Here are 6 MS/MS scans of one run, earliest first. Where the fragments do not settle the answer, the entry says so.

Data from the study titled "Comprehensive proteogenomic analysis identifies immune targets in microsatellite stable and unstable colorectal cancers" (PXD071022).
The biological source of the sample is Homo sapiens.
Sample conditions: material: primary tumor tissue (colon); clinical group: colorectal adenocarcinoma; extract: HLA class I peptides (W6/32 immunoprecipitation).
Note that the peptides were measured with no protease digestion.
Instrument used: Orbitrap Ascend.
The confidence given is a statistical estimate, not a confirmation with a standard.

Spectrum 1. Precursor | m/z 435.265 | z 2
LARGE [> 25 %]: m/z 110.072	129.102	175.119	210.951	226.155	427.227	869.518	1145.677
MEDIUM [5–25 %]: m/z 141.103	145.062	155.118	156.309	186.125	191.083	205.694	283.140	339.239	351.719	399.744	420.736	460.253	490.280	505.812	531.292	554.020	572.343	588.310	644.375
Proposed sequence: KPLADGIR
Estimated probability: 95%
PTMs: none | Protein: Transcription elongation factor SPT6 (SUPT6H, Q7KZ85) | Species: Homo sapiens
Marked peaks: {"y1": 175.119, "b2": 226.155, "b3": 339.239, "y4": 460.253, "y5": 531.292, "y6": 644.375, "precursor": 869.518}

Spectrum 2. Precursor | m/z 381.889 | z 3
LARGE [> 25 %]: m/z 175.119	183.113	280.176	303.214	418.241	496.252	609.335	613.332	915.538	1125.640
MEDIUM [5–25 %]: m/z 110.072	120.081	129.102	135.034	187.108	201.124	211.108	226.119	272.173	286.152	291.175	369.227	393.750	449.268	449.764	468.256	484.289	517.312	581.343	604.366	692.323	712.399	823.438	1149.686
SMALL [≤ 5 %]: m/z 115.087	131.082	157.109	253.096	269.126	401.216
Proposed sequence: EVERIVDKR
Estimated probability: 99%
PTMs: none | Protein: Chromodomain Y-like protein 2 (CDYL2, Q8N8U2) | Species: Homo sapiens
Marked peaks: {"y1-H2O": 157.109, "y1": 175.119, "a2": 201.124, "b2-H2O": 211.108, "int(ER)": 286.152, "y2": 303.214, "y6²⁺": 393.750, "y3-NH3": 401.216, "y3": 418.241, "y7-H2O²⁺": 449.268, "y7-NH3²⁺": 449.764, "int(RIVD)": 484.289, "b4-H2O": 496.252, "y4": 517.312, "b5-H2O": 609.335, "b7-H2O": 823.438, "y7": 915.538}

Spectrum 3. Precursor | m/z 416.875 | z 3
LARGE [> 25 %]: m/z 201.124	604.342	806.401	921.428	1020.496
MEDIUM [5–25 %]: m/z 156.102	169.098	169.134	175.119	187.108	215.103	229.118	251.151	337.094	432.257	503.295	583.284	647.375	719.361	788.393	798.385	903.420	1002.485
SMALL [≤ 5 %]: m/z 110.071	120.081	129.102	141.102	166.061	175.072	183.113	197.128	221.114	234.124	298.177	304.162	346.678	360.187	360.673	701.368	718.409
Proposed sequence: DIVDSDTAKER
Estimated probability: 99%
PTMs: none | Protein: Bridge-like lipid transfer protein family member 1 (BLTP1, Q2LD37) | Species: Homo sapiens
Marked peaks: {"y1": 175.119, "int(VD-CO)": 187.108, "a2": 201.124, "int(VD)": 215.103, "b2": 229.118, "y2": 304.162, "y6²⁺": 360.187, "y3": 432.257, "y4": 503.295, "y5": 604.342, "y7-H2O": 788.393, "y7": 806.401, "y8-H2O": 903.420, "y8": 921.428, "y9-H2O": 1002.485, "y9": 1020.496}

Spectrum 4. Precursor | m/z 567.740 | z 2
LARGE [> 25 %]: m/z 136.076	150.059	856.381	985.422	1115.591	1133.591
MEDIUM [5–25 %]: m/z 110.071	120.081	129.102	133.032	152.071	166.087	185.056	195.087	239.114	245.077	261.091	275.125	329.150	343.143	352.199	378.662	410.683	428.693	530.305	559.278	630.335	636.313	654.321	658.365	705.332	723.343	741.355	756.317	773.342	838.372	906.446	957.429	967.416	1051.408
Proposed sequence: THIGGTSSDEM
Estimated probability: 99%
PTMs: none | Protein: Peptidyl-glycine alpha-amidating monooxygenase (PAM, P19021) | Species: Homo sapiens
Marked peaks: {"immonium H": 110.071, "y1": 150.059, "b2": 239.114, "int(DE)": 245.077, "y2-H2O": 261.091, "b3": 352.199, "b9²⁺": 428.693, "b7-H2O": 636.313, "b7": 654.321, "b8-H2O": 723.343, "b8": 741.355, "b9-H2O": 838.372, "b9": 856.381, "a10": 957.429, "b10-H2O": 967.416, "b10": 985.422}

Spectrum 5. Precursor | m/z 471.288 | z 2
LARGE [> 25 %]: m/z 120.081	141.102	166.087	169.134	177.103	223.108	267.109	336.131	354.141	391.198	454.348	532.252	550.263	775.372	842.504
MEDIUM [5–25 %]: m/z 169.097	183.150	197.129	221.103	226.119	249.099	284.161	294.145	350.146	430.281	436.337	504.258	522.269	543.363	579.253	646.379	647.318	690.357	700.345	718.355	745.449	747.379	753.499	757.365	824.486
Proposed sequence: VPVSLKEAV
Estimated probability: 85%
PTMs: none | Protein: Spectrin beta chain, non-erythrocytic 1 (SPTBN1, Q01082) | Species: Homo sapiens
Marked peaks: {"a2": 169.134, "b2": 197.129, "y6": 646.379, "y7": 745.449, "b8": 824.486, "y8": 842.504}
Apparently also in the isolation window: EHSPVPAGF, charge 2, m/z 470.73; its peaks: y1 166.087, y2 223.108, b2 267.109, y3 294.145, b3 354.141, y4 391.198, b5 550.263, b6 647.318, b7 718.355, b8 775.372

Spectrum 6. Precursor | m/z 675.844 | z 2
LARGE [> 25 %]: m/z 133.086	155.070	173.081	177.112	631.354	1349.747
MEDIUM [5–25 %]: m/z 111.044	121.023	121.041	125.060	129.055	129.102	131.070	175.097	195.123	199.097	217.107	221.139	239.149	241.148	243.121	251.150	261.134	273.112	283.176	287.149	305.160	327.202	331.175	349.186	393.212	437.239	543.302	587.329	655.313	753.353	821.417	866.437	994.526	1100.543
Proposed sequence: IHEQEAILHNF
Estimated probability: 60%
Marked peaks: {"b2": 251.150, "y6-NH3²⁺": 349.186, "b7": 821.417, "y9": 1100.543}